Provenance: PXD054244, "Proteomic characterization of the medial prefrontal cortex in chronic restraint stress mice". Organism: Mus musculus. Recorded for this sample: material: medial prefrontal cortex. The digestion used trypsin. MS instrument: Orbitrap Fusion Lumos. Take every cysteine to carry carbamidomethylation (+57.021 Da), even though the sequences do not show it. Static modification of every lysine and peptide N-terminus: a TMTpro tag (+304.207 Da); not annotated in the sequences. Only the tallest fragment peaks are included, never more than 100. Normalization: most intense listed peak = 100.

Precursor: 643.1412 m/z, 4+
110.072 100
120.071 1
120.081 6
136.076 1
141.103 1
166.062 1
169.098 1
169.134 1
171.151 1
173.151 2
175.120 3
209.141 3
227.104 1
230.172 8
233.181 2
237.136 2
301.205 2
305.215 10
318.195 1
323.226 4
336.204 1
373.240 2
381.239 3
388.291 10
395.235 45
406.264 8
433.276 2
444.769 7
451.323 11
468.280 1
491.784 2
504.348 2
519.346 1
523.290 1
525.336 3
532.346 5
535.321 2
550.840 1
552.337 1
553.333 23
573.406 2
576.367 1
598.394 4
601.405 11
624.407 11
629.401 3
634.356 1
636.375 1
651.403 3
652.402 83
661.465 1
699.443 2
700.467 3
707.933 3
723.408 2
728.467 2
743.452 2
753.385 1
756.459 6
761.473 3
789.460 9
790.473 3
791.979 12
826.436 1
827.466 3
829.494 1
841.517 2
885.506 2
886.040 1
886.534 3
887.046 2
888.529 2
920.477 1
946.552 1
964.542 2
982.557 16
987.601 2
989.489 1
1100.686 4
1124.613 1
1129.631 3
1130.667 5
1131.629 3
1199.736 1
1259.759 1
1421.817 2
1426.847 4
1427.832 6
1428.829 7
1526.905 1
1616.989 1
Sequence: TFVHVVPAKPEGTFK (prob. 0.99)
Modified residues: only the fixed ones; Formula: C103[13C]21H196N22[15N]6O29; Monoisotopic mass: 2568.5250 Da; Protein match: Large ribosomal subunit protein bL27m (Mrpl27, Q99N92); Protein positions: 129-143; Order not shown by the fragments: none
Ion assignments: 110.072 Imm-H, 120.081 Imm-F, 141.103 PA-CO internal, 169.098 PA internal, 209.141 VH-CO internal, 227.104 PE internal, 237.136 VH internal, 305.215 tag ion, 336.204 VHV internal, 395.235 b4++, 406.264 b1+, 444.769 b5++, 451.323 y1+, 491.784 y6++, 504.348 AK internal, 525.336 a2+, 535.321 b2-H2O+, 553.333 b2+, 598.394 y2+, 601.405 PAK internal, 624.407 a3+, 652.402 b3+, 699.443 y3+, 700.467 VPAK internal, 707.933 y7++, 743.452 y8++, 756.459 y4+, 789.460 b4+, 791.979 y9++, 841.517 y10++, 885.506 y5+, 888.529 b5+, 964.542 y6-H2O+, 982.557 y6+, 987.601 b6+